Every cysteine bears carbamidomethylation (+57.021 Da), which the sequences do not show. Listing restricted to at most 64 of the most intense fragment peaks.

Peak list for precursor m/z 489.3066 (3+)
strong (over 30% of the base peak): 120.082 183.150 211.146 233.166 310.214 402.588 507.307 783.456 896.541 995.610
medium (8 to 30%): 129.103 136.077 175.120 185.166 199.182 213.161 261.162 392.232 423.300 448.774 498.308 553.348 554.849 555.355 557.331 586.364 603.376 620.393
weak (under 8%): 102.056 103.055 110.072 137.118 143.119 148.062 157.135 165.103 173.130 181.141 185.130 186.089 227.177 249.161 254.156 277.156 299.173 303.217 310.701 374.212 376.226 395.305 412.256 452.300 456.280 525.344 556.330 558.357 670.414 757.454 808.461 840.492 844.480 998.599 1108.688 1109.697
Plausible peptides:
#1 FIPLVIYLGFKR [99%]
PTMs: none; Monoisotopic mass: 1464.8857 Da; Mass error: +8.4 ppm; Share of listed intensity explained: 86%; Bond coverage: 9 of 11; From protein: Mitochondrial import receptor subunit TOM7 homolog (TOMM7, Q9P0U1); Position in protein: 27-38; Precursor neutral mass: 1464.898 Da; Stretches of unproven order: F1-I2, G9-F10
What each peak is: y1 = 175.120, y2 = 303.217, y4 = 507.307, y4²⁺ = 254.156, y5 = 620.393, y5²⁺ = 310.701, y6 = 783.456, y6²⁺ = 392.232, y7 = 896.541, y7²⁺ = 448.774, y8 = 995.610, y8²⁺ = 498.308, y9 = 1108.688, y9²⁺ = 554.849, y10²⁺ = 603.376, y10³⁺ = 402.588, b2 = 261.162, a2 = 233.166, int IP-CO = 183.150, int LV-CO = 185.166, int IP = 211.146, int LV = 213.161, int IY-CO = 249.161, int IY = 277.156, int PLV = 310.214, int VIY = 376.226, int IPLV = 423.300, int PLVIY = 586.364, F immonium = 120.082, Y immonium = 136.077, y9²⁺ isotope = 555.355, y9 isotope = 1109.697

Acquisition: The biological source of the sample is Homo sapiens. Conditions of this sample: extract: whole proteome; method: triplex SILAC (light/medium/heavy), basic reversed-phase fractionation, Q Exactive; silac mix: light DMSO, medium lenalidomide 1 uM, heavy lenalidomide 10 uM; fraction: 21. Fragmentation was done with HCD.